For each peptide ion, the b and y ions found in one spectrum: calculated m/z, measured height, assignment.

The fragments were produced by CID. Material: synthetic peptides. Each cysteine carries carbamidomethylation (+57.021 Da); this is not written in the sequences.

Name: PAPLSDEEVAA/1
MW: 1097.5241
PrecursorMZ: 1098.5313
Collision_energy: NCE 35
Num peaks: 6
581.293 3 b6
710.336 6 b7
839.378 22 b8
930.441 8 y9
938.447 100 b9
1009.484 72 b10

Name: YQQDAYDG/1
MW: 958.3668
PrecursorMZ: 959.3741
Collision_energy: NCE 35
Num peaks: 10
292.129 5 b2
354.130 3 y3
420.188 12 b3
425.167 2 y4
535.215 14 b4
606.252 45 b5
668.252 29 y6
769.315 100 b6
796.311 1 y7
884.342 91 b7

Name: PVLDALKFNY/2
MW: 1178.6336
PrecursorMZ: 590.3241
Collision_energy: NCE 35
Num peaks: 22
182.081 2 y1
197.128 20 b2
296.124 5 y2
310.213 13 b3
378.208 2 y6^2+
425.239 46 b4
435.721 2 y7^2+
443.193 13 y3
492.263 8 y8^2+
496.277 18 b5
499.787 15 b9^2+
541.798 6 y9^2+
571.287 22 y4
609.361 39 b6
684.372 24 y5
737.456 13 b7
755.409 32 y6
870.436 47 y7
884.524 15 b8
983.520 100 y8
998.567 12 b9
1082.588 6 y9

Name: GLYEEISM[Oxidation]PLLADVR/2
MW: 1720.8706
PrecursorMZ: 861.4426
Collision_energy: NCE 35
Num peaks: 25
274.187 6 y2
334.176 2 b3
389.214 9 y3
460.251 20 y4
463.219 2 b4
573.336 13 y5
592.261 5 b5
686.420 3 y6
694.858 5 y12^2+
705.345 11 b6
776.390 8 y13^2+
783.472 100 y7
792.377 11 b7
832.932 59 y14^2+
930.508 20 y8
939.413 42 b8
1017.540 40 y9
1130.624 13 y10
1149.550 9 b10
1259.666 7 y11
1262.634 21 b11
1333.671 11 b12
1388.709 2 y12
1448.698 5 b13
1547.766 4 b14

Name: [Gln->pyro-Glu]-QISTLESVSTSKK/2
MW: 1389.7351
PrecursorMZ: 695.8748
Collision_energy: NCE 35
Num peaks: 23
225.123 2 b2
275.208 2 y2
312.155 3 b3
362.240 5 y3
368.714 2 y7^2+
413.203 13 b4
433.235 1 y8^2+
463.287 10 y4
489.777 11 y9^2+
526.287 16 b5
540.301 14 y10^2+
550.320 45 y5
583.817 26 y11^2+
649.388 21 y6
655.330 12 b6
736.420 86 y7
742.362 4 b7
841.430 1 b8
865.463 100 y8
928.462 2 b9
978.547 31 y9
1079.594 4 y10
1166.626 1 y11

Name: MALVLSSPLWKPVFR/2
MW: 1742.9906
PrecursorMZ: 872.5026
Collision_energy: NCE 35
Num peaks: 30
316.169 14 b3
322.187 2 y2
415.237 10 b4
473.287 2 y7^2+
518.309 55 y4
521.813 6 y8^2+
528.321 7 b5
565.329 3 y9^2+
608.846 9 y10^2+
615.353 3 b6
646.404 26 y5
665.388 23 y11^2+
702.385 5 b7
714.922 24 y12^2+
771.464 21 y13^2+
799.438 2 b8
806.982 6 y14^2+
832.483 14 y6
912.522 3 b9
945.567 5 y7
1042.620 100 y8
1098.602 6 b10
1129.652 48 y9
1216.684 70 y10
1226.697 4 b11
1323.749 2 b12
1329.768 41 y11
1422.818 1 b13
1428.836 3 y12
1569.886 2 b14

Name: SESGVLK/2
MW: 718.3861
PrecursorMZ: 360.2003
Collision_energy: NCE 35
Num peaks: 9
147.113 4 y1
217.082 47 b2
260.197 3 y2
304.114 3 b3
416.287 6 y4
460.204 1 b5
503.319 100 y5
573.288 2 b6
632.361 2 y6

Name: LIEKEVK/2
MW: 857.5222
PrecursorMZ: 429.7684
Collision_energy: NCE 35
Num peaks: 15
147.113 9 y1
227.175 20 b2
242.660 9 b4^2+
246.181 70 y2
316.684 2 y5^2+
356.218 4 b3
356.716 4 b6^2+
373.226 35 y6^2+
375.224 3 y3
484.313 13 b4
503.319 13 y4
613.356 74 b5
632.361 100 y5
712.424 11 b6
745.445 11 y6

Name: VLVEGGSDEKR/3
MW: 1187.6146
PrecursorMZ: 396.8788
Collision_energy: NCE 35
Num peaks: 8
213.160 54 b2
303.214 4 y2
312.228 6 b3
439.204 52 y8^2+
441.271 2 b4
488.738 100 y9^2+
545.280 35 y10^2+
748.358 4 y7

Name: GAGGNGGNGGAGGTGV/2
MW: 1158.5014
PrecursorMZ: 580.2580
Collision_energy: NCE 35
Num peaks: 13
175.108 12 y2
333.177 12 y4
390.198 50 y5
461.235 12 y6
471.195 38 b7
518.257 25 y7
770.318 25 b11
803.364 38 y11
827.339 25 b12
884.361 12 b13
974.429 38 y13
985.408 100 b14
1042.430 25 b15

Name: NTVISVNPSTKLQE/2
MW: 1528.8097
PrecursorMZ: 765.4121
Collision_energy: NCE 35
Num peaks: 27
276.119 6 y2
315.166 4 b3
389.203 1 y3
401.719 2 y7^2+
428.250 7 b4
515.282 3 b5
517.298 2 y4
551.791 1 y10^2+
571.314 11 b11^2+
608.333 2 y11^2+
614.351 22 b6
618.346 8 y5
627.856 21 b12^2+
657.867 3 y12^2+
691.886 100 b13^2+
705.378 3 y6
708.391 4 y13^2+
728.394 26 b7
802.430 14 y7
912.479 3 b9
916.473 14 y8
1013.526 3 b10
1015.542 4 y9
1102.574 7 y10
1141.621 9 b11
1215.658 4 y11
1254.705 35 b12

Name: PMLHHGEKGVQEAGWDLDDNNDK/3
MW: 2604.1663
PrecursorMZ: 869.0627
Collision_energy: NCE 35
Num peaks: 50
337.166 3 b6^2+
342.185 9 b3
401.687 6 b7^2+
417.185 3 y7^2+
465.734 9 b8^2+
474.699 3 y8^2+
479.243 20 b4
490.226 29 y4
494.245 9 b9^2+
543.779 11 b10^2+
605.253 43 y5
607.809 26 b11^2+
616.302 26 b5
631.768 14 y11^2+
672.330 46 b12^2+
673.324 11 b6
696.289 14 y12^2+
707.848 100 b13^2+
720.279 37 y6
736.359 54 b14^2+
760.318 17 y13^2+
802.366 40 b7
809.853 11 y14^2+
829.399 89 b15^2+
833.364 100 y7
838.363 63 y15^2+
886.912 63 b16^2+
902.411 14 y16^2+
930.461 14 b8
943.454 34 b17^2+
948.391 80 y8
966.932 9 y17^2+
987.483 11 b9
995.443 23 y18^2+
1000.968 66 b18^2+
1058.481 51 b19^2+
1063.972 57 y19^2+
1086.551 14 b10
1115.503 17 b20^2+
1132.502 46 y20^2+
1134.470 43 y9
1172.524 23 b21^2+
1189.044 9 y21^2+
1191.491 94 y10
1214.610 11 b11
1230.038 20 b22^2+
1254.564 9 y22^2+
1262.528 49 y11
1343.652 6 b12
1391.571 17 y12